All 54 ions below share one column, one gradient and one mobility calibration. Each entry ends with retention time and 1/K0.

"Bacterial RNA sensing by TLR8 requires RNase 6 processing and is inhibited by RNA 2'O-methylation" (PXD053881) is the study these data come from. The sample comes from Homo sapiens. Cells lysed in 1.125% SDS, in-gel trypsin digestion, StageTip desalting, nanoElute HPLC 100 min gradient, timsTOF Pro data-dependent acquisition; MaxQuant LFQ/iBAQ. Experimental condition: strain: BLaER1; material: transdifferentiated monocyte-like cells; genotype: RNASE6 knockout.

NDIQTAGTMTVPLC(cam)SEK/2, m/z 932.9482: 51.9 min, 1/K0 1.095
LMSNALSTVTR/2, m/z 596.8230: 39.5 min, 1/K0 0.906
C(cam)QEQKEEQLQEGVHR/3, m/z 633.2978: 8.7 min, 1/K0 0.869
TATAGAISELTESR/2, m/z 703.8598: 43.4 min, 1/K0 0.953
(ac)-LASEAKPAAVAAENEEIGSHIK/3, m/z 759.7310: 46.8 min, 1/K0 1.040
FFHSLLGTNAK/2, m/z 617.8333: 38.0 min, 1/K0 0.944
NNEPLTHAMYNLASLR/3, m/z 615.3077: 68.3 min, 1/K0 0.830
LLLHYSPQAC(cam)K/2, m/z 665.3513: 29.0 min, 1/K0 0.980
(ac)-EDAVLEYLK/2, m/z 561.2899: 75.3 min, 1/K0 0.887
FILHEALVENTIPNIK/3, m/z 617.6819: 71.4 min, 1/K0 0.819
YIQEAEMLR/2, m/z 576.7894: 37.4 min, 1/K0 0.882
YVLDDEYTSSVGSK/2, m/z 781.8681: 43.2 min, 1/K0 1.017
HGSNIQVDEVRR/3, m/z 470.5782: 8.4 min, 1/K0 0.789
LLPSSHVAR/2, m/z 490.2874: 10.0 min, 1/K0 0.864
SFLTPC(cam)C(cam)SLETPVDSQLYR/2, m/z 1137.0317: 76.3 min, 1/K0 1.212
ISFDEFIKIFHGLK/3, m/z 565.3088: 87.3 min, 1/K0 0.813
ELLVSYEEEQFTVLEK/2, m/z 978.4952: 80.9 min, 1/K0 1.171
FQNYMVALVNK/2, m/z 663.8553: 64.8 min, 1/K0 0.972
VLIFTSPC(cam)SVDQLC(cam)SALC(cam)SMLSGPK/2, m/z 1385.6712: 95.1 min, 1/K0 1.387
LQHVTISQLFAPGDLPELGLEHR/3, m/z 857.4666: 83.0 min, 1/K0 0.981
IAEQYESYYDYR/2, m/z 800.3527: 47.2 min, 1/K0 1.006
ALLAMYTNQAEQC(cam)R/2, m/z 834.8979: 50.0 min, 1/K0 1.044
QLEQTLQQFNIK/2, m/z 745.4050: 63.9 min, 1/K0 1.009
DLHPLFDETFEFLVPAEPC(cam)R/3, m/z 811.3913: 91.1 min, 1/K0 0.926
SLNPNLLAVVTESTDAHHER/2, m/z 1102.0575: 67.8 min, 1/K0 1.297
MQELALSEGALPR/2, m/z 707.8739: 58.8 min, 1/K0 0.959
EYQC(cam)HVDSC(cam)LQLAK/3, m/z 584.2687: 33.6 min, 1/K0 0.853
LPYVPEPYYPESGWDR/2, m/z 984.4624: 74.9 min, 1/K0 1.152
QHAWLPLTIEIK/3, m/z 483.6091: 73.8 min, 1/K0 0.761
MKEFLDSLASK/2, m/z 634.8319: 44.2 min, 1/K0 0.946
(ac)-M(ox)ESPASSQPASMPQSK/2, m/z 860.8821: 26.4 min, 1/K0 1.033
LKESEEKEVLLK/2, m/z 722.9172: 15.8 min, 1/K0 1.026
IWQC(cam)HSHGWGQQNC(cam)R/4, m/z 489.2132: 13.9 min, 1/K0 0.756
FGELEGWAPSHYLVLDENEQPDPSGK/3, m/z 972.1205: 80.1 min, 1/K0 1.003
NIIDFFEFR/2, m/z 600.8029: 88.1 min, 1/K0 0.896
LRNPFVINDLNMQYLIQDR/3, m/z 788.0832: 84.7 min, 1/K0 0.917
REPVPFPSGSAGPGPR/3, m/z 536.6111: 32.5 min, 1/K0 0.724
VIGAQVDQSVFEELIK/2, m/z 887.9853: 84.5 min, 1/K0 1.118
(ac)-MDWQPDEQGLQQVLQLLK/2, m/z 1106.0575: 95.3 min, 1/K0 1.322
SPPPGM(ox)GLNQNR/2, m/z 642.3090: 8.6 min, 1/K0 0.912
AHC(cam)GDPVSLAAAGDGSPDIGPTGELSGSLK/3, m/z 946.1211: 66.7 min, 1/K0 1.002
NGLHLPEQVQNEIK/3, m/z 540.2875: 51.1 min, 1/K0 0.800
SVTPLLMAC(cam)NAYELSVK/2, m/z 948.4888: 81.1 min, 1/K0 1.146
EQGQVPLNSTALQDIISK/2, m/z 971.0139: 75.8 min, 1/K0 1.136
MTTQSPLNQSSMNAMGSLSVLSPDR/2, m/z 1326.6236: 78.9 min, 1/K0 1.347
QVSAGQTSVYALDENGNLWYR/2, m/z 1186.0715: 72.4 min, 1/K0 1.256
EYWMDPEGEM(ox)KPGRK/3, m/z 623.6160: 27.0 min, 1/K0 0.838
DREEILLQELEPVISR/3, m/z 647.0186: 83.0 min, 1/K0 0.845
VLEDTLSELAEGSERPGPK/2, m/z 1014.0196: 63.4 min, 1/K0 1.231
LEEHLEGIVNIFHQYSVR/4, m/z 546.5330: 78.4 min, 1/K0 0.845
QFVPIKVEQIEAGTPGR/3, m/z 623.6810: 59.1 min, 1/K0 0.879
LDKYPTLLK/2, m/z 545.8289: 33.8 min, 1/K0 0.882
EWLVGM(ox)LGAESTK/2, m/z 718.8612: 64.3 min, 1/K0 0.987
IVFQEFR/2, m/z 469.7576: 47.3 min, 1/K0 0.807